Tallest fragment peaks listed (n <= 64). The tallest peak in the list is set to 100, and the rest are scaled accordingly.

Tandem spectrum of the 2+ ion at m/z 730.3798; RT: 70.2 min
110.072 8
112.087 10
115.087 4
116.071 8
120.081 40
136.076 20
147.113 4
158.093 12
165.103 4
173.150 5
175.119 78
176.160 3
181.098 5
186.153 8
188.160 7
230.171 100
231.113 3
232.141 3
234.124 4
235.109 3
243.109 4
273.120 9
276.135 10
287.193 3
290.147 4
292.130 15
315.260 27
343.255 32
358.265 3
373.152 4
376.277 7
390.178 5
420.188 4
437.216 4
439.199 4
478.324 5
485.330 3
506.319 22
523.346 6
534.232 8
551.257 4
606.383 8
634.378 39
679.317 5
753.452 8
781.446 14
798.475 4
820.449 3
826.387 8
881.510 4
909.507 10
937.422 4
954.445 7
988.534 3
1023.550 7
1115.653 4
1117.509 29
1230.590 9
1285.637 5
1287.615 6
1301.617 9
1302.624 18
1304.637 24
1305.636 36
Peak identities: y1 +R 175.119, y2 +D 290.147, y3 +F 437.216, y4 +N 551.257, y4(2+) 276.135, y5 +Q 679.317, y6 +F 826.387, y7 +Q 954.445, y8 +Y 1117.509, b1 +[TMT6plex]-I 343.255, b2 +Y 506.319, b3 +Q 634.378, b4 +F 781.446, b5 +Q 909.507, b6 +N 1023.550, b8 +FD 1285.637, y1-NH3 158.093, y2-NH3 273.120, y3-NH3 420.188, y4-NH3 534.232, y7-NH3 937.422, a1 315.260, a2 478.324, a3 606.383, a4 753.452, a5 881.510, internal QN 243.109, internal YQ 292.130, internal FQN 390.178, internal YQF 439.199, imm R-NH3 112.087, imm F 120.081, imm Y 136.076, tag ion 230.171
Proposed sequence: [TMT6plex]-IYQFQNFDR (confident)
PTMs: a TMT 6/10/11-plex tag on the N-terminus
Elemental formula: C65[13C]4H99N16[15N]O18
Theoretical neutral mass: 1458.7459 Da
From protein: Pre-rRNA-processing protein TSR1 homolog (Tsr1, Q9VP47)
Taxon: Drosophila melanogaster
Measured neutral mass: 1458.745 Da
Residues whose order the peaks leave open: none

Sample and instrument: Origin (species): Drosophila melanogaster. Recorded for this sample: extract: iPOND streptavidin pull-down of EdU-labelled nascent chromatin; multiplexed conditions: EdU pulse and thymidine chase replicates. The digest was prepared with trypsin. Frag. method: HCD.